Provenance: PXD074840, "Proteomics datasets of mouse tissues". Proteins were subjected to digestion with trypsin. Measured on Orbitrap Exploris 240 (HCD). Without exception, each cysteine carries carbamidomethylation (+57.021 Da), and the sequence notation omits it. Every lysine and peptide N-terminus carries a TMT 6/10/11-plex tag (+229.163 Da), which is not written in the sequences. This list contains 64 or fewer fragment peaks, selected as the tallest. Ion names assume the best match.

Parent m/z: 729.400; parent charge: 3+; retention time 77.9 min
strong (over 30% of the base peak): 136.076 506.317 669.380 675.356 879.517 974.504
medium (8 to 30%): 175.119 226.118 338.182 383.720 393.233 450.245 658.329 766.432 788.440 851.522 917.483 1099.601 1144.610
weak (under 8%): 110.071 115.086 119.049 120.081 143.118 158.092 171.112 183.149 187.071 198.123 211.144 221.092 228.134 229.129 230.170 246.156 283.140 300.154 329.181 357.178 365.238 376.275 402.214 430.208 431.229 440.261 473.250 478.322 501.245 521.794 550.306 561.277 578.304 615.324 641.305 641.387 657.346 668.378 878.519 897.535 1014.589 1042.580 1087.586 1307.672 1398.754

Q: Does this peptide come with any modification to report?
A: No modification to report.

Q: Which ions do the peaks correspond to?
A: y1 at 175.119 | y2 at 246.156 | y4 at 450.245 | y5 at 578.304 | y6 at 675.356 | y6^2+ at 338.182 | y7 at 788.440 | y8 at 917.483 | y9 at 974.504 | y10 at 1087.586 | y11 at 1144.610 | y12 at 1307.672 | b1 at 393.233 | b2 at 506.317 | b3 at 669.380 | b4 at 766.432 | b5 at 879.517 | b6 at 1042.580 | b7 at 1099.601 | b10 at 1398.754 | y1-NH3 at 158.092 | y2-NH3 at 229.129 | y5-NH3 at 561.277 | y6-NH3 at 658.329 | a1 at 365.238 | a2 at 478.322 | a3 at 641.387 | a5 at 851.522 | a6 at 1014.589 | GL-CO internal at 143.118 | GL internal at 171.112 | PL-CO internal at 183.149 | GE internal at 187.071 | PQ-CO internal at 198.123 | PL internal at 211.144 | YG internal at 221.092 | PQ internal at 226.118 | GLG internal at 228.134 | PQG internal at 283.140 | LGE internal at 300.154 | GLGE internal at 357.178 | PQGF internal at 430.208 | PLYG internal at 431.229 | PQGFA internal at 501.245 | imm F at 120.081 | imm Y at 136.076 | whole tag at 230.170

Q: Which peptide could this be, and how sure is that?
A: YLYPLYGLGELPQGFAR (0.99)

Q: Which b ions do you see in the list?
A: b1, b2, b3, b4, b5, b6, b7 and b10.

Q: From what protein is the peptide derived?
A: Rab GDP dissociation inhibitor alpha (Gdi1, P50396), residues 224 to 240 (not unique: other genes encoding it, 1).

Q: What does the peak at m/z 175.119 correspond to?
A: You are looking at y1 at m/z 175.119, which corresponds to the last residue (R), charge 1+.

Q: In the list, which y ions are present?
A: y1, y2, y4, y5, y6, y7, y8, y9, y10, y11 and y12.